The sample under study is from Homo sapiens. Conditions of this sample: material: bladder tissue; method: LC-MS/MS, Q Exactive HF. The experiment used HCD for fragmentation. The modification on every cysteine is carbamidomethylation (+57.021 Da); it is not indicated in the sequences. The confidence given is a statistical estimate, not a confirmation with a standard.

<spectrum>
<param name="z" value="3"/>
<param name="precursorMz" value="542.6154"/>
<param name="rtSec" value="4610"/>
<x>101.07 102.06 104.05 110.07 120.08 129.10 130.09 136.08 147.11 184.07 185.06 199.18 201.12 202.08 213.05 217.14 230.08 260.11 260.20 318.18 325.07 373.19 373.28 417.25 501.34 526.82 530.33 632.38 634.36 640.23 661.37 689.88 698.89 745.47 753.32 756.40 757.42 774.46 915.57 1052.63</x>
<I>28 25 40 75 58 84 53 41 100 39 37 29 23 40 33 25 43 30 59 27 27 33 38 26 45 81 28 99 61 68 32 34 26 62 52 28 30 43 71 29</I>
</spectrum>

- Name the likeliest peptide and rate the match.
    NDESQHGLLMQLLK (near certain, 99%)

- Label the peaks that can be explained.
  {"101.07": "imm(Q)", "102.06": "imm(E)", "104.05": "imm(M)", "110.07": "imm(H)", "129.10": "y1-H2O", "130.09": "y1-NH3", "147.11": "y1", "202.08": "a2", "213.05": "b2-NH3", "230.08": "b2", "260.11": "int(MQ)", "260.20": "y2", "373.19": "int(LMQ)", "373.28": "y3", "501.34": "y4", "526.82": "y9++", "632.38": "y5", "634.36": "y11++", "689.88": "y12-H2O++", "698.89": "y12++", "745.47": "y6", "756.40": "y13++", "915.57": "y8", "1052.63": "y9"}

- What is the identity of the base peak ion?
  The peak at m/z 147.11 is y1: the last residue (K), charge 1+.

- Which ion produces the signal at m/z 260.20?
  Assignment for m/z 260.20: y2, i.e. the last 2 residues (LK), charge 1+.

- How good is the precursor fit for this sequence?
  Expected m/z 542.6154; deviation 0.0 ppm.